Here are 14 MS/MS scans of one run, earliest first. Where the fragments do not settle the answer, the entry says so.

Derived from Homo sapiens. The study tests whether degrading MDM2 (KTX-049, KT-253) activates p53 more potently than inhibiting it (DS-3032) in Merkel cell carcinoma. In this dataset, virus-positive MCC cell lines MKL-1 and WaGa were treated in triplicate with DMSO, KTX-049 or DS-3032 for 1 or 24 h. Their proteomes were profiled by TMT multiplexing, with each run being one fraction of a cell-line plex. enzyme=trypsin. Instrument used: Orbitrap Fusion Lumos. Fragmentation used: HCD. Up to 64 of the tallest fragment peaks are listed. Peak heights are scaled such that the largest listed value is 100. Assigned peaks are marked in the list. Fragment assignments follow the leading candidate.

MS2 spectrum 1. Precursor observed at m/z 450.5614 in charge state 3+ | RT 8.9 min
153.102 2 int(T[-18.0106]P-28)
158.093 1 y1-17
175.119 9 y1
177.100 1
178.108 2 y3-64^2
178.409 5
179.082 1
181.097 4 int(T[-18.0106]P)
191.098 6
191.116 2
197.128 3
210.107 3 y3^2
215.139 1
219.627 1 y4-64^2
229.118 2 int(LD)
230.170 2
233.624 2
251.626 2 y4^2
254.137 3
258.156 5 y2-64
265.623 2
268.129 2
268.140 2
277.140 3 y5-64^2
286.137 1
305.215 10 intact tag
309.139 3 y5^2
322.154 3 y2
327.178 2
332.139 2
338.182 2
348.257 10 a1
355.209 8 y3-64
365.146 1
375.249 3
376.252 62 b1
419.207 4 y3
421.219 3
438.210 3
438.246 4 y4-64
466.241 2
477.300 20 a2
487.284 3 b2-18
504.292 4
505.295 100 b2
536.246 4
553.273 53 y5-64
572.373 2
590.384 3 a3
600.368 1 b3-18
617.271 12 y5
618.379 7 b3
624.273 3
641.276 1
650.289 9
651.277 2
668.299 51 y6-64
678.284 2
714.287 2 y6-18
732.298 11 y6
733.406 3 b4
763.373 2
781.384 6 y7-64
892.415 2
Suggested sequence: [+304.2071]-AELDDT[-18.0106]PM[+15.9949]R
Confidence: fair, 80%
Other possibilities: [+304.2071]-AELDD[-18.0106]TPM[+15.9949]R [speculative, 5%]
Precursor neutral mass: 1348.662 Da

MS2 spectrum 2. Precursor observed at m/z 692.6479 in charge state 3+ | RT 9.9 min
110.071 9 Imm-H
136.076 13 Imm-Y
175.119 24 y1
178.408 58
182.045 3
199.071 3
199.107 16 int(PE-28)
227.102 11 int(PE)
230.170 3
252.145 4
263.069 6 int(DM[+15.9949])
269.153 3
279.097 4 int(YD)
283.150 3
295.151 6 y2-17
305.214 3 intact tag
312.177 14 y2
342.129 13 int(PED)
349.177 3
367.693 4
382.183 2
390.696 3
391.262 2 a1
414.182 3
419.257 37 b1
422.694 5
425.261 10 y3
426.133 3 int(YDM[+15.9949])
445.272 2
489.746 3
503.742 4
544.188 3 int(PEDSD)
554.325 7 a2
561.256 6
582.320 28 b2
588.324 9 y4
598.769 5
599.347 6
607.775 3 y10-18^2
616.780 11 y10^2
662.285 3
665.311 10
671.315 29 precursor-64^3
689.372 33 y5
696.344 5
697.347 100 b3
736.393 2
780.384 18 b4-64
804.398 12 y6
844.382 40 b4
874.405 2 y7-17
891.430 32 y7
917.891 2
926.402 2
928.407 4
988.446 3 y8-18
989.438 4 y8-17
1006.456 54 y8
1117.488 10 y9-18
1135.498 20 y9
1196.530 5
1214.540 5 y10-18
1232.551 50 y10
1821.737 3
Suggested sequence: [+304.2071]-NYDM[+15.9949]PEDSDTYLHR
Confidence: firm, 99%
Precursor neutral mass: 2074.922 Da
Specificity: one end was not made by the enzyme

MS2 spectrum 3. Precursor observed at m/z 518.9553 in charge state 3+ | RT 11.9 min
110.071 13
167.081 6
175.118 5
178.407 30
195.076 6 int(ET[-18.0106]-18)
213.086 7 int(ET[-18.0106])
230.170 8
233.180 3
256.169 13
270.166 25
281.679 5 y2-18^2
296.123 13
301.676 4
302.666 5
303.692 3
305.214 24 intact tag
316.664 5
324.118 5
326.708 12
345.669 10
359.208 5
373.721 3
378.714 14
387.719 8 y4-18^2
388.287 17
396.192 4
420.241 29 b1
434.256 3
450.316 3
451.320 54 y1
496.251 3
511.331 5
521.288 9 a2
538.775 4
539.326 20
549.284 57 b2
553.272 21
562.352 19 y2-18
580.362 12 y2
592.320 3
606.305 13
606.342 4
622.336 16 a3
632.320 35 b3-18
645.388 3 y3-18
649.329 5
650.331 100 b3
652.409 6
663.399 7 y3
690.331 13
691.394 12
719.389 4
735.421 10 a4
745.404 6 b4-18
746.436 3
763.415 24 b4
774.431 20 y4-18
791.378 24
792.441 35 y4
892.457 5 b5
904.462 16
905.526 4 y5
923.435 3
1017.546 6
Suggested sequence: [+304.2071]-DETLET[-18.0106]EK[+304.2071]
Confidence: good, 85%
Other possibilities: [+304.2071]-DETLETE[-18.0106]K[+304.2071] [speculative, 5%]
Precursor neutral mass: 1553.844 Da

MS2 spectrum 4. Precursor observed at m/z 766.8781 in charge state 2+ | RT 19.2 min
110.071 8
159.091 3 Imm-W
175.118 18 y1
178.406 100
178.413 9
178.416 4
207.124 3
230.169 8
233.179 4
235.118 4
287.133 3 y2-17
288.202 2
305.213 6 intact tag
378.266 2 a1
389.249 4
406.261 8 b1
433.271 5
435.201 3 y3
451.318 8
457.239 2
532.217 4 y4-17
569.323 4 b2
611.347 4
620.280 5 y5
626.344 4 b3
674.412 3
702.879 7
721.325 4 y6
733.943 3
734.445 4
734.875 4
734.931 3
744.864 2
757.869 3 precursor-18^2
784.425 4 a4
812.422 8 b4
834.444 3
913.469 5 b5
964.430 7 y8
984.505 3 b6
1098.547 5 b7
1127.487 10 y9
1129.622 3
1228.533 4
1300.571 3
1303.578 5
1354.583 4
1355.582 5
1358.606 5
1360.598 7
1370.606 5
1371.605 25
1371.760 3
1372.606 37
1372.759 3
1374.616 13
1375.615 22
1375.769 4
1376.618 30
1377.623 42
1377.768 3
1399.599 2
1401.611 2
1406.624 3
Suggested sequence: [+304.2071]-TYGWTANMER
Confidence: firm, 99%
Precursor neutral mass: 1531.742 Da
Specificity: one end was not made by the enzyme

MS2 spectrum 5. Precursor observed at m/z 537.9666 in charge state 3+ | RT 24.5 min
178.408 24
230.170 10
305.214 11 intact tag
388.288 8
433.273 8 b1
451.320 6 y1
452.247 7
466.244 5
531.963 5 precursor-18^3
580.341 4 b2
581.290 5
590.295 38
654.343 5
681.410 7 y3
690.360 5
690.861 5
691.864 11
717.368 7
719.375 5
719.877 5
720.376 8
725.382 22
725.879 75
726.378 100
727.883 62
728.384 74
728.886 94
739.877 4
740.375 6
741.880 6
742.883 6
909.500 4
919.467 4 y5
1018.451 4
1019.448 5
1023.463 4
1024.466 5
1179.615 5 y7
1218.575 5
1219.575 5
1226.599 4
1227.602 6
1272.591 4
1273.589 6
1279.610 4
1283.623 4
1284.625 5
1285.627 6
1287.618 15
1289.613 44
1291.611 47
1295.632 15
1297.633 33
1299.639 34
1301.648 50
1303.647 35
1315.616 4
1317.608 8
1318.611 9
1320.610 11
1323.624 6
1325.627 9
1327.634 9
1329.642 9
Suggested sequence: [+304.2071]-QFLSETEK[+304.2071] with a sodium ion in place of a proton (+21.982 Da); the site is not settled
Confidence: speculative, 35%
Precursor neutral mass: 1610.878 Da

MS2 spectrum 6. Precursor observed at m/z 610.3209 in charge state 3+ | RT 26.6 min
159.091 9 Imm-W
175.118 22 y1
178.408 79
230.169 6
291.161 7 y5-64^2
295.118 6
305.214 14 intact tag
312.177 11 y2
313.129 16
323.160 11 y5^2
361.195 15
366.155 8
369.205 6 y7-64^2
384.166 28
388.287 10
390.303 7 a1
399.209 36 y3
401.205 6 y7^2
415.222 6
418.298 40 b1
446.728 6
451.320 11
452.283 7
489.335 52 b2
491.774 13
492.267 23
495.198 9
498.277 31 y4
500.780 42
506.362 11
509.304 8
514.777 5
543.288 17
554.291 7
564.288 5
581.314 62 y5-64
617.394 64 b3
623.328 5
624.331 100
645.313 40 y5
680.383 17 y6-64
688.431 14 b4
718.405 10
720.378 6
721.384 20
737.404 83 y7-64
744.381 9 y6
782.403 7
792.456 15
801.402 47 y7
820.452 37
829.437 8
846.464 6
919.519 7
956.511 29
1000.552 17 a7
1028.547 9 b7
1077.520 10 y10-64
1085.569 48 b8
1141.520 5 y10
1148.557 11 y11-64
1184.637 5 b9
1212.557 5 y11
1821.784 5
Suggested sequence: [+304.2071]-LAQAN[-17.0265]GWGVM[+15.9949]VSHR
Confidence: fair, 70%
Precursor neutral mass: 1827.941 Da

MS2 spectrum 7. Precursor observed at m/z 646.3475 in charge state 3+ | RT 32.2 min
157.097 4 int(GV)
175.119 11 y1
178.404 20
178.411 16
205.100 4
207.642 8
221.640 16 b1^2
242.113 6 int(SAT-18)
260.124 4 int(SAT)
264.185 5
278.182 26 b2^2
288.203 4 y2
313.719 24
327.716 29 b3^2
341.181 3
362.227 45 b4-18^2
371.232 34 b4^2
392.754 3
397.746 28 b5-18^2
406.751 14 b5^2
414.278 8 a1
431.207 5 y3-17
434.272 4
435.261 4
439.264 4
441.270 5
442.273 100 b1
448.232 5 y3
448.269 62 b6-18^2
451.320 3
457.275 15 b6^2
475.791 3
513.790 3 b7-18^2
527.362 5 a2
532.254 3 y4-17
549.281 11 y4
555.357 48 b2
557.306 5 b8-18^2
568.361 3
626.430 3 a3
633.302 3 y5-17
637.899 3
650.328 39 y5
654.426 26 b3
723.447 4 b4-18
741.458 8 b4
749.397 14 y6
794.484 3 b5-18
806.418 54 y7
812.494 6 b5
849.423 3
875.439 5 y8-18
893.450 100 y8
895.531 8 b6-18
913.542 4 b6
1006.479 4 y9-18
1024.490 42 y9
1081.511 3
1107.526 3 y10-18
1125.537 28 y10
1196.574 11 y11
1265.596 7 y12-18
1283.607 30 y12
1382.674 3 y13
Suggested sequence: [+304.2071]-HLVSATMSGVTTC[+57.0215]LR
Confidence: firm, 99%
Precursor neutral mass: 1936.021 Da
Specificity: one end was not made by the enzyme

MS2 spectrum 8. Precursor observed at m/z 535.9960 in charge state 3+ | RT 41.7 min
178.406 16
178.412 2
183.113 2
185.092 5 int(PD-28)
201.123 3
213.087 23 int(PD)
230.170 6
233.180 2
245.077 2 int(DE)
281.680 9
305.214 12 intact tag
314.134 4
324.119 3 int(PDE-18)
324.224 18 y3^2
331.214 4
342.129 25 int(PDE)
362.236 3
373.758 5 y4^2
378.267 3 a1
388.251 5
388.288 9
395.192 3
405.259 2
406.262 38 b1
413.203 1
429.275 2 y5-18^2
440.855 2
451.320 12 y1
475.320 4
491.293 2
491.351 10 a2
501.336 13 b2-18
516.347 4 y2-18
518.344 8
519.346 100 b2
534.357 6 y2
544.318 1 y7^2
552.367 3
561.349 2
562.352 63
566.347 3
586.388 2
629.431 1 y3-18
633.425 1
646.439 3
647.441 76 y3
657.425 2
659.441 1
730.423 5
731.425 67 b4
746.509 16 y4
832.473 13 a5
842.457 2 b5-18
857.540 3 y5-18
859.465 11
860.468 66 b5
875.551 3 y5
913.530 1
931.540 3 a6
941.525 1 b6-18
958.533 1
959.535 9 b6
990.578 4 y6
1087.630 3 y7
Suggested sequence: [+304.2071]-TLPDEVLT[-18.0106]K[+304.2071]
Confidence: good, 90%
Precursor neutral mass: 1604.966 Da

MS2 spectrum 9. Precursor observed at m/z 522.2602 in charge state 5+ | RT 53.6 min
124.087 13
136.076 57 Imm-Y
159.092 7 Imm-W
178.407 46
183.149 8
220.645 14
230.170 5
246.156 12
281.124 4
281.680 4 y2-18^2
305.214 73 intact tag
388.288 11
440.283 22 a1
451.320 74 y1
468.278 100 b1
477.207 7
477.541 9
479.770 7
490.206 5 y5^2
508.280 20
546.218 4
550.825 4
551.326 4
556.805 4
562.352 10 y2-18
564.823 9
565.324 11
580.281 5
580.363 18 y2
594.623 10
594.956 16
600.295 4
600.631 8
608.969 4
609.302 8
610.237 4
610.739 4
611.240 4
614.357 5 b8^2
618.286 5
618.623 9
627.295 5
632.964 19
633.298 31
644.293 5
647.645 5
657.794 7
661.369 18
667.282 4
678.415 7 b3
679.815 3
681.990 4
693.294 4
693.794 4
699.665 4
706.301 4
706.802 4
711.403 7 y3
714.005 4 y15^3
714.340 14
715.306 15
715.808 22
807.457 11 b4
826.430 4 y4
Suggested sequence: [+304.2071]-YPIEHGIITNWDDMEK[+304.2071] with a calcium ion in place of two protons (+37.947 Da); the site is not settled
Confidence: good, 90%
Precursor neutral mass: 2606.265 Da

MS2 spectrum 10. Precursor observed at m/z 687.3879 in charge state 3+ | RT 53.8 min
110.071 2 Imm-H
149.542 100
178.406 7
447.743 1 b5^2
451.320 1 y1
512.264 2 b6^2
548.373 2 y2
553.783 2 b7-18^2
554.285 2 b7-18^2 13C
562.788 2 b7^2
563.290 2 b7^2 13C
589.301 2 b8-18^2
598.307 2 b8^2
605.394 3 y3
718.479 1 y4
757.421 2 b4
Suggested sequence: [+304.2071]-FFGTHETAFLGPK[+304.2071]
Confidence: firm, 99%
Precursor neutral mass: 2059.142 Da
Specificity: one end was not made by the enzyme

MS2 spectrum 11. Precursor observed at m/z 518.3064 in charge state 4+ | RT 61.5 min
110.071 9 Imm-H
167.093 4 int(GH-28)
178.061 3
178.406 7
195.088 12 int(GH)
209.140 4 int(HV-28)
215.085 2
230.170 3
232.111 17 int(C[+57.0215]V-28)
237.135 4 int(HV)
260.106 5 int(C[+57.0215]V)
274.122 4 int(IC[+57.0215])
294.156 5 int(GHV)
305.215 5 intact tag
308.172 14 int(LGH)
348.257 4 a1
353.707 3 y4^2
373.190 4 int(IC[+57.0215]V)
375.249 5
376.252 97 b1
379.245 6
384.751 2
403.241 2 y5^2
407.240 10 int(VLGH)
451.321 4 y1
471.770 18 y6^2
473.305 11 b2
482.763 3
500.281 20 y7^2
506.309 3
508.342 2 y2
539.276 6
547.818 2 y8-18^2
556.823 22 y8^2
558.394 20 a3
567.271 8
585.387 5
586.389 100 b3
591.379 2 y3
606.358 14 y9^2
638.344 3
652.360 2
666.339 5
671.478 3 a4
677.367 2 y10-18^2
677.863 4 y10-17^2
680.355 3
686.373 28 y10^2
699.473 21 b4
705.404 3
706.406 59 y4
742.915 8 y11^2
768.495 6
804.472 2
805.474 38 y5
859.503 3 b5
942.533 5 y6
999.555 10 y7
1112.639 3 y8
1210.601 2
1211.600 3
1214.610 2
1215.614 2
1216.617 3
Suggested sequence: [+304.2071]-APIIC[+57.0215]VLGHVDT[-18.0106]GK[+304.2071]
Confidence: fair, 70%
Other possibilities: [+304.2071]-APIIC[+57.0215]VLGHVD[-18.0106]TGK[+304.2071] [speculative, 15%]
Precursor neutral mass: 2069.196 Da

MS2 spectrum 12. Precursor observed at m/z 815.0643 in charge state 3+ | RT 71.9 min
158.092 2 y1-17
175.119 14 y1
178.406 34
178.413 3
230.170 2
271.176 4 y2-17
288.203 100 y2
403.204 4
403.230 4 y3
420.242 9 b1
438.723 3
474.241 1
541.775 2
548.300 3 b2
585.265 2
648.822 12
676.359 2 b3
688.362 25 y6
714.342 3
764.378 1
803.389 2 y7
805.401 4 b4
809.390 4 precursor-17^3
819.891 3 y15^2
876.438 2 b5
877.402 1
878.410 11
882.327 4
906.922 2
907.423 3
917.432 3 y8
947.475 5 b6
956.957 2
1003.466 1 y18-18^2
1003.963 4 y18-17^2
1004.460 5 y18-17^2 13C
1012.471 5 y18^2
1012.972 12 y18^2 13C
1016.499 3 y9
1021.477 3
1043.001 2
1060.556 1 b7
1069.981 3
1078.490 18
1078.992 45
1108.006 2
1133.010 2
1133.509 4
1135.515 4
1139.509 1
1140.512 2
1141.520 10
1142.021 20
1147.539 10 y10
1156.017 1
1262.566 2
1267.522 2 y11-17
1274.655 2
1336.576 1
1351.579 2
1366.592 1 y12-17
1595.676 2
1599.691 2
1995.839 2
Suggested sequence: [+304.2071]-DQQEAALVDMVNDGVEDLR with a sodium ion in place of a proton (+21.982 Da) (unlocalised)
Confidence: good, 90%
Precursor neutral mass: 2442.171 Da

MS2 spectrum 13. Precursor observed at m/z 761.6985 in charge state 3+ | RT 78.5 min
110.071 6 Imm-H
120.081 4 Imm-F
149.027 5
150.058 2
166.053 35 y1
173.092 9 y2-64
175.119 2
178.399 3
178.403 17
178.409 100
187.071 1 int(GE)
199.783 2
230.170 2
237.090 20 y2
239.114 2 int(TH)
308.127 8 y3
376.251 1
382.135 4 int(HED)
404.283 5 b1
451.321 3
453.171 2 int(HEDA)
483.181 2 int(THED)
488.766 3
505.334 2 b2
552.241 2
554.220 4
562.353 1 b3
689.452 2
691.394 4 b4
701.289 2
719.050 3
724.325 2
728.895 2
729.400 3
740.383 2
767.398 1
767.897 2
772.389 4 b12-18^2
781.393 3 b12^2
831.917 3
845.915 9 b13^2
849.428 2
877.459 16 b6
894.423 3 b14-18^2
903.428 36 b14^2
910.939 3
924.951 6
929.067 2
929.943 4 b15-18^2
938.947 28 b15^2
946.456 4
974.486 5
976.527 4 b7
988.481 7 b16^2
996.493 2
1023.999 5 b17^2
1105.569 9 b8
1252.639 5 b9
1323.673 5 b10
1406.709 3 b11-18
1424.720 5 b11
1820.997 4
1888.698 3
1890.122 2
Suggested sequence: [+304.2071]-VTGEADVEFATHEDAVAAM[+15.9949]
Confidence: firm, 99%
Precursor neutral mass: 2282.074 Da
Specificity: one end was not made by the enzyme

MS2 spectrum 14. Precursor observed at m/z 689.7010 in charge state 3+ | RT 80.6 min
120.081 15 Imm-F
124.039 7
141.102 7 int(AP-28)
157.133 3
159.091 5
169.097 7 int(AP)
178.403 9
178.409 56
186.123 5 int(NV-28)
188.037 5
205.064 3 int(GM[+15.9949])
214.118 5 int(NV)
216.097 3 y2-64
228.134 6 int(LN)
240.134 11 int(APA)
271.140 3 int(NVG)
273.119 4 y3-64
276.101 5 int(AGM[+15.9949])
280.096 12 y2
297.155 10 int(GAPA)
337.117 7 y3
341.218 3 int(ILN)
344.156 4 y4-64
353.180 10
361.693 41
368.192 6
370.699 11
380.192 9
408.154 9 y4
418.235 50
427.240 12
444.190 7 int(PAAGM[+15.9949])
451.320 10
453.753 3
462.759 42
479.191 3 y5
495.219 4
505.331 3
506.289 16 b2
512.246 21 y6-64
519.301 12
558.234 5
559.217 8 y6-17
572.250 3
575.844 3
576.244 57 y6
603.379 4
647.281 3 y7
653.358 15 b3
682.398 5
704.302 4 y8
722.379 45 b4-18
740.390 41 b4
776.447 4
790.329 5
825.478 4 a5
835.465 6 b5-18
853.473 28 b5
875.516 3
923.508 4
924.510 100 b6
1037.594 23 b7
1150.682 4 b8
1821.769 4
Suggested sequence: [+304.2071]-SNFSLAILNVGAPAAGM[+15.9949]N
Confidence: firm, 99%
Precursor neutral mass: 2066.081 Da
Specificity: one end was not made by the enzyme